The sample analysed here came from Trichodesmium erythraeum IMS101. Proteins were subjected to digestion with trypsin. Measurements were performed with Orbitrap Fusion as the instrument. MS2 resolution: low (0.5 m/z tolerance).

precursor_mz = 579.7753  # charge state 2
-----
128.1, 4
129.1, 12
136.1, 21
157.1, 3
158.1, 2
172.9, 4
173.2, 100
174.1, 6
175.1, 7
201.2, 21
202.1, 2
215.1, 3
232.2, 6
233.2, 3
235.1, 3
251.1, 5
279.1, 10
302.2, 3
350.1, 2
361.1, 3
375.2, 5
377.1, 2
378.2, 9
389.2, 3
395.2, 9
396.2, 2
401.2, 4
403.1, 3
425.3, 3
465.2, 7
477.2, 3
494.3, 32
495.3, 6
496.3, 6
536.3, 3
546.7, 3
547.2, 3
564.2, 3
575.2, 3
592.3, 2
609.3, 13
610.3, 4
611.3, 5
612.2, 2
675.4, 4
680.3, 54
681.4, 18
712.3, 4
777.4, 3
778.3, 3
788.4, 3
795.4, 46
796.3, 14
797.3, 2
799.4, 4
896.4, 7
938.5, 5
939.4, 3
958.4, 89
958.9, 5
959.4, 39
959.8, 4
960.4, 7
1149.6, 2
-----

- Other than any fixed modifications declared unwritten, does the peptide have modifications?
  No, nothing to report.

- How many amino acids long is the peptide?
  10 residues.

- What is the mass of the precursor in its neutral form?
  Neutral mass: 1157.536 Da; formula: (m/z − 1.00728) × 2.

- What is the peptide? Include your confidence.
  TVYDADVYGR
ID confidence: 99%
Next best: none

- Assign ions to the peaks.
    175.1 y1
  232.2 y2
  395.2 y3
  494.3 y4
  609.3 y5
  680.3 y6
  795.4 y7
  958.4 y8
  201.2 b2
  157.1 y1-H2O
  215.1 y2-NH3
  377.1 y3-H2O
  378.2 y3-NH3
  477.2 y4-NH3
  592.3 y5-NH3
  777.4 y7-H2O
  778.3 y7-NH3
  173.2 a2
  136.1 imm Y
  396.2 y3 iso1
  495.3 y4 iso1
  610.3 y5 iso1
  681.4 y6 iso1
  796.3 y7 iso1

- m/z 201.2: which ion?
  m/z 201.2: b2, the first 2 residues (TV), charge 1+.

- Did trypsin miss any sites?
  Count: 0.

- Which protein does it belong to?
  Biotin carboxylase (Tery_2188, Q113A6), residues 75 to 84.

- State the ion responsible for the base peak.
  The peak at m/z 173.2 is a2: the first 2 residues (TV), charge 1+, minus CO.